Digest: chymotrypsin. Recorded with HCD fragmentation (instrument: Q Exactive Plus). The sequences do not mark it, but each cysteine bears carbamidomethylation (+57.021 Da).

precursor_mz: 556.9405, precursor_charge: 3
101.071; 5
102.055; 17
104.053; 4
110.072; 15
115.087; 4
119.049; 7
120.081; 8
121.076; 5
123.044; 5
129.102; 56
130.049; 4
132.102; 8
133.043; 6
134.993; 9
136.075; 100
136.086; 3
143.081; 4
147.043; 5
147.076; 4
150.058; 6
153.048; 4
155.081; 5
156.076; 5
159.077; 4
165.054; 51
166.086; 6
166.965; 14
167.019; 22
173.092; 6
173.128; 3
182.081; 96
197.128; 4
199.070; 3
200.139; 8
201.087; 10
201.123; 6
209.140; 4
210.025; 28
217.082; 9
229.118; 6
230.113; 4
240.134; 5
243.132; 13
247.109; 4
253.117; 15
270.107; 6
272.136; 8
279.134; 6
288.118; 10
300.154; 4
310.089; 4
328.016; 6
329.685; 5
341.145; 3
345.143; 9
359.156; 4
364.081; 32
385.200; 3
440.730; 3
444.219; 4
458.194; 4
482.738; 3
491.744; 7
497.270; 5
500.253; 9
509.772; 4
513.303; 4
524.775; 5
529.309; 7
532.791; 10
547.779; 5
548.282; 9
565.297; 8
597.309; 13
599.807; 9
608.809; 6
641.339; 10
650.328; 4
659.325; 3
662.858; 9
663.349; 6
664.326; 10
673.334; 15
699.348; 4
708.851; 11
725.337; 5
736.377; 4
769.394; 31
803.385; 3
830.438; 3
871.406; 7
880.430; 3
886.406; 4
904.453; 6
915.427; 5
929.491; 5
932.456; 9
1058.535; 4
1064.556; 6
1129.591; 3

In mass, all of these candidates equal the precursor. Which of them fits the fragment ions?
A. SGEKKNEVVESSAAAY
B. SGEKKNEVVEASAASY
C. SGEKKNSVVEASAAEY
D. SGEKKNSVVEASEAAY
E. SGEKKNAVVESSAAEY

Answer: D

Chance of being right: 0.99
Peak annotations:
  102.055 E immonium
  136.075 Y immonium
  182.081 y1
  253.117 y2
  270.107 EAS-H2O internal
  288.118 EAS internal
  300.154 VEA internal
  359.156 ASEA internal
  565.297 b11 2+
  599.807 b12-H2O 2+
  608.809 b12 2+
  664.326 b13-H2O 2+
  673.334 b13 2+
  708.851 b14 2+
  830.438 b8
  929.491 b9
  1058.535 b10
  1129.591 b11